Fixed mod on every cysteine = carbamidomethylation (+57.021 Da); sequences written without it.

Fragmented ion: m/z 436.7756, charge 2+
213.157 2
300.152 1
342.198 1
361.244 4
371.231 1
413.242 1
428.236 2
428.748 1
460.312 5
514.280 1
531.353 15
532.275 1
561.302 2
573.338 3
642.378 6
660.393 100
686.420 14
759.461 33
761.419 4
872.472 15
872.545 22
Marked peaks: b2 (213.157) | b3 (342.198) | y2 (361.244) | y6-H2O^2 (371.231) | b4 (413.242) | y3 (460.312) | y4 (531.353) | y5-H2O (642.378) | y5 (660.393) | y6 (759.461) | prec (872.545)
Possible identities:
  IVEAVK[+86.0368]K, 0.85
  IVEAVKK[+86.0368], 0.05
Mass error: -1.4 ppm
Matched intensity: 81%
Backbone bonds with an ion: 5 of 6
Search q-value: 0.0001
Precursor neutral mass: 871.537 Da
Stretches of unproven order: K6-K7

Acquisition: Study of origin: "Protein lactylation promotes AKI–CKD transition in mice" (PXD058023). Organism(s): Mus musculus. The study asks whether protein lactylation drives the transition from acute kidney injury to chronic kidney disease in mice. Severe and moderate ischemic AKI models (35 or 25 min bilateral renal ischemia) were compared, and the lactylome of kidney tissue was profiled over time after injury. Conditions of this sample: material: kidney. The digesting enzyme was trypsin. The instrument used was timsTOF Pro. These are deconvoluted peaks, so an ion of higher charge, the precursor included, can appear at its 1+ m/z.